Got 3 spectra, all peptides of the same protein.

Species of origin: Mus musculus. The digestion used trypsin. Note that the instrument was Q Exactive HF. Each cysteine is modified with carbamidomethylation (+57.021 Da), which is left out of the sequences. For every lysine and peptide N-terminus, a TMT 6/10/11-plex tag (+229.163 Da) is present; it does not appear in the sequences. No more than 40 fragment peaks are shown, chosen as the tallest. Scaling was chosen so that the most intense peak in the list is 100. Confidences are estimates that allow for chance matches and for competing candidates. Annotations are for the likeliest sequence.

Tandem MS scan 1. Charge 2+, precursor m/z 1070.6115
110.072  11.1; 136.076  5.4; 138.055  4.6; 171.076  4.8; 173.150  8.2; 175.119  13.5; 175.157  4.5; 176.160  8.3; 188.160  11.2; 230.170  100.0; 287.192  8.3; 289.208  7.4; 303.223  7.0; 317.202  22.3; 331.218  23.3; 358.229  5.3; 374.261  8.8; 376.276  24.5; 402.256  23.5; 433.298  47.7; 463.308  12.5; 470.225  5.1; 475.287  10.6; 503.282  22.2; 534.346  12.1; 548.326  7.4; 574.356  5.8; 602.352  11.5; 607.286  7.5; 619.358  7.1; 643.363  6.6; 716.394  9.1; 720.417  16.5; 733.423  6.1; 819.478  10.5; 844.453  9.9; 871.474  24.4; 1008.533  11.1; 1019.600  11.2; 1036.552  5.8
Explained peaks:
376.276  y(1) +K
433.298  y(2) +G
548.326  y(3) +D
619.358  y(4) +A
720.417  y(5) +T
819.478  y(6) +V
1019.600  y(8) +TV
331.218  b(1) +T
402.256  b(2) +A
643.363  b(5) +PGS
871.474  b(7) +LD
1008.533  b(8) +H
303.223  a(1)
374.261  a(2)
470.225  int(PGSLD)
607.286  int(PGSLDH)
110.072  immonium H
230.170  cleaved tag
Proposed peptides:
#1 TAPGSLDHITVVTADGK - 0.99

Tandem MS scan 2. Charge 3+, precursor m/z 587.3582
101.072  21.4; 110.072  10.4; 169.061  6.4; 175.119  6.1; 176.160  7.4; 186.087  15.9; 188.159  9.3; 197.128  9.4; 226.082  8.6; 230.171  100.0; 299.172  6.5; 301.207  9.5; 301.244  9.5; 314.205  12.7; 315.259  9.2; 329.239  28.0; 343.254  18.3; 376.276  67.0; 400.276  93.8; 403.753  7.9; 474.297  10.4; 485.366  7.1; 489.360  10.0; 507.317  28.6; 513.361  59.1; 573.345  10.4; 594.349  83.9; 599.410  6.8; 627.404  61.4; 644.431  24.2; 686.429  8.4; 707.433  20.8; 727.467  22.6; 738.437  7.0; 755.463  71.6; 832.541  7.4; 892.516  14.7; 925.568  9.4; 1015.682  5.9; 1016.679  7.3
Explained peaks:
376.276  y(1) +K
507.317  y(2) +M
594.349  y(3) +S
707.433  y(4) +I
892.516  y(6) +GQ
329.239  b(1) +V
400.276  b(2) +A
513.361  b(3) +L
627.404  b(4) +N
755.463  b(5) +Q
925.568  b(7) +IG
738.437  b(5)-NH3
301.244  a(1)
485.366  a(3)
599.410  a(4)
727.467  a(5)
186.087  int(GQ)
299.172  int(ALN)
101.072  immonium Q
230.171  cleaved tag
Proposed peptides:
#1 VALNQIGQISMK - 0.99

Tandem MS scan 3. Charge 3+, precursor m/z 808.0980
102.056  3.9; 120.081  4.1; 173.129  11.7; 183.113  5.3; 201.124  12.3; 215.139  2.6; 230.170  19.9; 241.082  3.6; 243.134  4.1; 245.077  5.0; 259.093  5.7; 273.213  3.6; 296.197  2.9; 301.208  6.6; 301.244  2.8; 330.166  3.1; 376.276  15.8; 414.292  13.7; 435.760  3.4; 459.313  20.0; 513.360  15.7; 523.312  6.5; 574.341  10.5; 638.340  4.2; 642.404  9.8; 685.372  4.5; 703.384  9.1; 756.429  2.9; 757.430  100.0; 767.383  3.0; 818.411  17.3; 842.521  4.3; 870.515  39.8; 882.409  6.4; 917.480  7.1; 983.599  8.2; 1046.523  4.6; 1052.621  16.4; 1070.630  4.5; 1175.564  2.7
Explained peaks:
376.276  y(1) +K
523.312  y(2) +M(+15.99)
638.340  y(3) +D
767.383  y(4) +E
882.409  y(5) +D
301.208  b(1) +A
414.292  b(2) +L
513.360  b(3) +V
642.404  b(4) +E
757.430  b(5) +D
870.515  b(6) +I
983.599  b(7) +I
1070.630  b(8) +S
459.313  y(2)-CH4SO
574.341  y(3)-CH4SO
703.384  y(4)-CH4SO
818.411  y(5)-CH4SO
917.480  y(6)-CH4SO
1046.523  y(7)-CH4SO
1175.564  y(8)-CH4SO
1052.621  b(8)-H2O
273.213  a(1)
842.521  a(6)
173.129  int(IS-CO)
183.113  int(IS-H2O)
201.124  int(IS)
215.139  int(LE-CO)
241.082  int(EE-H2O)
243.134  int(LE)
245.077  int(ED)
259.093  int(EE)
330.166  int(SLE)
102.056  immonium E
230.170  cleaved tag
Proposed peptides:
#1 ALVEDIISLEEVDEDM(+15.99)K - 0.99

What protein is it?
Ribosome-recycling factor, mitochondrial (Mrrf, Q9D6S7).

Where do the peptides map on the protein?
ALVEDIISLEEVDEDMK (77-93), TAPGSLDHITVVTADGK (111-127), VALNQIGQISMK (128-139).

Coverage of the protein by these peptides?
Covered residues: 46/262 (18%).